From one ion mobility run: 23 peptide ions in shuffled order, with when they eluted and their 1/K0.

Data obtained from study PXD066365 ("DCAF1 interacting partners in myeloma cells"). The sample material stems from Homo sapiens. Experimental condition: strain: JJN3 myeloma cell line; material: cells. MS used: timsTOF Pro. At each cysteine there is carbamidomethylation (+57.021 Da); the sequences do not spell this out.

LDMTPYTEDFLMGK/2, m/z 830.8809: 98.7 min, 1/K0 1.048
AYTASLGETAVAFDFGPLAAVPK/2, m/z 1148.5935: 108.2 min, 1/K0 1.272
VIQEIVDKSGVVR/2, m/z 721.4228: 59.0 min, 1/K0 1.012
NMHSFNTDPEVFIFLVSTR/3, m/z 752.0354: 106.0 min, 1/K0 0.973
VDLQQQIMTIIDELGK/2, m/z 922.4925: 118.6 min, 1/K0 1.098
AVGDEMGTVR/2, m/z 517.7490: 40.6 min, 1/K0 0.819
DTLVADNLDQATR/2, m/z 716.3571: 63.4 min, 1/K0 0.959
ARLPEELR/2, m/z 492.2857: 39.3 min, 1/K0 0.829
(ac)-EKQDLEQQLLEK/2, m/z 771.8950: 90.2 min, 1/K0 1.029
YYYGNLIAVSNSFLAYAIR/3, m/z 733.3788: 113.7 min, 1/K0 0.969
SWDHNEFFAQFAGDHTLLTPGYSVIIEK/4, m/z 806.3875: 104.7 min, 1/K0 1.024
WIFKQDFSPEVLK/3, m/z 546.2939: 89.9 min, 1/K0 0.852
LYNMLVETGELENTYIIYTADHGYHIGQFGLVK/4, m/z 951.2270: 110.4 min, 1/K0 1.062
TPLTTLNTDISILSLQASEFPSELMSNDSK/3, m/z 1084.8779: 117.3 min, 1/K0 1.093
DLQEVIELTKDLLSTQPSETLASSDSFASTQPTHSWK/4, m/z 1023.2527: 113.7 min, 1/K0 1.220
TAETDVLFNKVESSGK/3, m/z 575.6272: 66.2 min, 1/K0 0.830
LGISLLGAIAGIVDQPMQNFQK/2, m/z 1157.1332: 117.6 min, 1/K0 1.238
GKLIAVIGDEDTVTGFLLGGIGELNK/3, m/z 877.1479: 111.2 min, 1/K0 1.133
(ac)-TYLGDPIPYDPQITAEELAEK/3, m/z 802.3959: 96.7 min, 1/K0 1.005
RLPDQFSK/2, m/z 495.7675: 35.9 min, 1/K0 0.819
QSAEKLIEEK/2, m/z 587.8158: 36.3 min, 1/K0 0.904
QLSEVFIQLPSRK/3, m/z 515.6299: 75.8 min, 1/K0 0.818
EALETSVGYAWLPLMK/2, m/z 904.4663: 106.1 min, 1/K0 1.110